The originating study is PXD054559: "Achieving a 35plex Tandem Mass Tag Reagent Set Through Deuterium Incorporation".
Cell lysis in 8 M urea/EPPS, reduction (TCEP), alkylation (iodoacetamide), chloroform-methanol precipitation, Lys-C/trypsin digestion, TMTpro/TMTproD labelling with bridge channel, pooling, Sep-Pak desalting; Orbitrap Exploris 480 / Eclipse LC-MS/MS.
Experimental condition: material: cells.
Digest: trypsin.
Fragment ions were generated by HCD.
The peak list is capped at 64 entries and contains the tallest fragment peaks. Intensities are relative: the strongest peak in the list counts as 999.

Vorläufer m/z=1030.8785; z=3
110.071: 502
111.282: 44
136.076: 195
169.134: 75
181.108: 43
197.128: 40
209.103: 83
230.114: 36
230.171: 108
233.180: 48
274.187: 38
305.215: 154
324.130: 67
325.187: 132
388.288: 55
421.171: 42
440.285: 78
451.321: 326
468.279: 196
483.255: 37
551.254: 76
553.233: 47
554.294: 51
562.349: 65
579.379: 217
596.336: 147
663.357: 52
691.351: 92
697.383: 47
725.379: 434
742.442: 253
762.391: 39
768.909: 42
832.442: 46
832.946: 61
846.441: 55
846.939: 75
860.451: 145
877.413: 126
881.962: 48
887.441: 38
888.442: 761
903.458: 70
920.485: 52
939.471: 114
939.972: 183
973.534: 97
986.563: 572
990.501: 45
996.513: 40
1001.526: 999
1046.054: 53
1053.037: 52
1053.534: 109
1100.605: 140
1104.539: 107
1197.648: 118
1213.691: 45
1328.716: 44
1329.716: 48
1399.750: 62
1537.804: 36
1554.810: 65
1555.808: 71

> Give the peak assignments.
110.071: immonium H; 136.076: immonium Y; 169.134: internal PV-28; 181.108: internal AH-28; 197.128: internal PV; 209.103: internal AH; 230.114: internal QT; 305.215: cleaved tag; 324.130: internal HAD; 325.187: internal PVQ; 421.171: internal QEY; 440.285: a1; 451.321: y1; 468.279: b1; 483.255: internal PVQTG; 554.294: internal PVQTGA; 562.349: y2-17; 579.379: y2; 596.336: b2; 697.383: a3; 725.379: b3; 742.442: y3; 768.909: y10^2; 832.946: y12^2; 846.441: b12^2; 846.939: b12^2 M+1; 860.451: a4; 881.962: b13^2; 888.442: b4; 939.471: b14^2; 939.972: b14^2 M+1; 973.534: a5; 986.563: y5; 1001.526: b5; 1053.037: b16^2; 1053.534: b16^2 M+1; 1100.605: y6; 1197.648: b7; 1213.691: y7; 1328.716: y8; 1329.716: y8 M+1; 1399.750: y9; 1554.810: b11; 1555.808: b11 M+1

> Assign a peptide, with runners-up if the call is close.
[TMTpro]-YQEYIPVQTGAHADLNPFYQK[TMTpro] (confident)